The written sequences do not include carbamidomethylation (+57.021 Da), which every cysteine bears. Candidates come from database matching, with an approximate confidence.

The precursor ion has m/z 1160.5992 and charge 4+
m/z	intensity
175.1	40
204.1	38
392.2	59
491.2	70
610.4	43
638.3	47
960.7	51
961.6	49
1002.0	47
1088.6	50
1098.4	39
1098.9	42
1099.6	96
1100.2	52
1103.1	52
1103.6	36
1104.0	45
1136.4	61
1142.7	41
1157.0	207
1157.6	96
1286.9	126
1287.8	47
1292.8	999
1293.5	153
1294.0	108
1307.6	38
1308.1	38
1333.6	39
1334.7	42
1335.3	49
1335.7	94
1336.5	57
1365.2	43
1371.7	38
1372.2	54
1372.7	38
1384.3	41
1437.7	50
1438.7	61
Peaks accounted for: no ion series assigned
Proposed sequence: unidentified

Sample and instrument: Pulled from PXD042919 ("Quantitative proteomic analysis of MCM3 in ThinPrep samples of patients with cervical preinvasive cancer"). Sample species: Homo sapiens. Digestion enzyme: trypsin. Fragment masses are of low resolution, good to about 0.5 m/z.